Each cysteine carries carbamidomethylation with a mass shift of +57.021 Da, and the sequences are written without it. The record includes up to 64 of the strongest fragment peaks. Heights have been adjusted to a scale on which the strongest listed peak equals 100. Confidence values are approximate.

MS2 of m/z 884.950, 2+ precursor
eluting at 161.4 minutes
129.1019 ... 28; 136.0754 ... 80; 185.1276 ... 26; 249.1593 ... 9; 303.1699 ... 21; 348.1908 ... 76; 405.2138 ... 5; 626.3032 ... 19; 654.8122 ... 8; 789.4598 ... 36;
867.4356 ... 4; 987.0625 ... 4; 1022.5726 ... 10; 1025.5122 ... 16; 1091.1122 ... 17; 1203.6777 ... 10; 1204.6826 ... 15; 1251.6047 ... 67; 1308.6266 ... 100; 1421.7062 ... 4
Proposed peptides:
1. IAYLGPEGTFTQAAAMK | 90%
Mods: none; Calculated monoisotopic mass: 1767.8866 Da; Matched intensity: 78%; Backbone bonds with an ion: 6 of 16; Taxon: Pseudomonas putida; Order not shown by the fragments: I1-A2, P6-E7, G8-T9, F10-K17
Peak annotations: 129.10 y1-H2O | 136.08 immonium Y | 185.13 b2 | 348.19 b3 | 405.21 internal AYLG | 626.30 y12++ | 654.81 y13++ | 867.44 y8 | 1025.51 y10 | 1251.60 y12 | 1308.63 y13 | 1421.71 y14

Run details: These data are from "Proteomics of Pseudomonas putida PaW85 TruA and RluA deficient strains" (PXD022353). The analysed material came from Pseudomonas putida KT2440. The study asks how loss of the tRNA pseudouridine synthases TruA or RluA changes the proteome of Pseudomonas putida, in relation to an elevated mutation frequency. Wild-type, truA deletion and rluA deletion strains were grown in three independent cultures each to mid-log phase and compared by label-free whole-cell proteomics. The sample: strain: PaW85 (KT2440 isogenic); material: whole cells; genotype: rluA deletion; medium: M9 glucose + casamino acids; time: mid-log phase. Enzyme used for proteolysis: trypsin. MS/MS acquired on LTQ Orbitrap XL.